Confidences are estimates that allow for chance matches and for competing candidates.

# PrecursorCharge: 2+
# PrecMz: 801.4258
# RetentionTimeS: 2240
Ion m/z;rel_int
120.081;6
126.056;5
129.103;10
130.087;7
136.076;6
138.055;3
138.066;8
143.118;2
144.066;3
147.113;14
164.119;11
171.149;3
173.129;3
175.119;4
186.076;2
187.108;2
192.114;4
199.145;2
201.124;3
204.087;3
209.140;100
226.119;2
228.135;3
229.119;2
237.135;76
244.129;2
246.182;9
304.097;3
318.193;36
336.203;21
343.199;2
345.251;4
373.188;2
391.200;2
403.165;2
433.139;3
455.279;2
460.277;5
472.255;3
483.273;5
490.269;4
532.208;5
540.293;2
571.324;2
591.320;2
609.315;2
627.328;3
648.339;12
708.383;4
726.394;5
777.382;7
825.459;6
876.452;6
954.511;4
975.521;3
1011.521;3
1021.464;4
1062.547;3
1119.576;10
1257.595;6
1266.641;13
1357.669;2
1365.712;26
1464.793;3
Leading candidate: HVVFGSVVEGMDVVK 0.99
Precursor mass error: +5.4 ppm
Share of listed intensity explained: 85%
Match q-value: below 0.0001
Measured neutral mass: 1600.837 Da
Residues whose order the peaks leave open: none
Ion assignments:
| m/z | ion |
|---|---|
| 209.140 | a(2) |
| 237.135 | b(2) |
| 318.193 | b(3)-H2O |
| 1365.712 | y(13) |
| 336.203 | b(3) |
| 147.113 | y(1) |
| 1266.641 | y(12) |
| 648.339 | y(6) |
| 129.103 | y(1)-H2O |
| 1119.576 | y(11) |
| 246.182 | y(2) |
| 130.087 | y(1)-NH3 |
| 777.382 | y(7) |
| 1257.595 | b(12) |
| 876.452 | y(8) |
| 120.081 | imm(F) |
| 825.459 | b(8) |
| 460.277 | y(4) |
| 726.394 | b(7) |
| 483.273 | b(4) |
| 345.251 | y(3) |
| 954.511 | b(9) |
| 708.383 | b(7)-H2O |
| 1062.547 | y(10) |
| 1464.793 | y(14) |
| 433.139 | int. EGMD |
| 201.124 | int. VE-CO |
| 1011.521 | b(10) |
| 171.149 | int. VV-CO |
| 627.328 | b(6) |
| 975.521 | y(9) |
| 304.097 | int. GMD |
| 226.119 | int. GSV-H2O |
| 540.293 | b(5) |
| 391.200 | int. VFGS |
| 199.145 | int. VV |
| 591.320 | y(5) |
| 229.119 | int. VE |
| 455.279 | a(4) |
| 403.165 | int. GMDV |
| 343.199 | int. GSVV |
| 244.129 | int. GSV |
| 609.315 | b(6)-H2O |
| 187.108 | int. SV |

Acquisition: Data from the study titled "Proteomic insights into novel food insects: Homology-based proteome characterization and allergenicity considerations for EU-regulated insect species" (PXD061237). Six edible insect species were profiled by nanoflow LC-MS/MS to build homology-based protein databases and detect allergens. The design compares species rather than treatments. Sample conditions: material: dried whole insect powder. Digestion was done with trypsin. Analysis was carried out on Q Exactive HF.